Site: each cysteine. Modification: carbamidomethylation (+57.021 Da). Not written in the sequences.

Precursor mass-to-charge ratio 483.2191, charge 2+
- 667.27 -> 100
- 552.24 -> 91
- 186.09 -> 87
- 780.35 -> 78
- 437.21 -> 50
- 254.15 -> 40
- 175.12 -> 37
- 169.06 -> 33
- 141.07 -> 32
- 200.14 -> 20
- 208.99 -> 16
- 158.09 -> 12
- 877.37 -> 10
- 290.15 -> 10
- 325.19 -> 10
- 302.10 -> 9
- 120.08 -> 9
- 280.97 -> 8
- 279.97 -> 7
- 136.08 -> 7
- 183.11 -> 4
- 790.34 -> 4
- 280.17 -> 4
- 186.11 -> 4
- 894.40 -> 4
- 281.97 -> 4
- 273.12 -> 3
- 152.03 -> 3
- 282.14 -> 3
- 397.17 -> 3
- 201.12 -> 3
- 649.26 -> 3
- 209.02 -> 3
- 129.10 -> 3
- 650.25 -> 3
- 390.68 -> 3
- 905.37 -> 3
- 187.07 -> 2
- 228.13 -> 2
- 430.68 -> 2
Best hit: ANLN[+0.9840]DFDR (very high)
Modifications: deamidation on N4
Elemental formula: C40H60N12O16
Theoretical neutral mass: 964.4250 Da
Mass error: -1.4 ppm
Cleavages seen: 6 of 7
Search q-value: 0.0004
Observed mass: 964.424 Da
Order taken from the database: A1-N2
Peak assignments:
120.08 imm. F
158.09 a2
169.06 b2-NH3
175.12 y1
186.09 b2
200.14 int. NL-CO
228.13 int. NL
273.12 y2-NH3
282.14 b3-NH3
290.15 y2
390.68 y6²⁺
397.17 b4-NH3
437.21 y3
552.24 y4
649.26 y5-H2O
650.25 y5-NH3
667.27 y5
780.35 y6
877.37 y7-NH3

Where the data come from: Derived from Arabidopsis thaliana. Recorded for this sample: strain: Columbia-0; genotype: wild type. Protease: trypsin. Acquisition details: instrument Q Exactive HF, fragmentation HCD.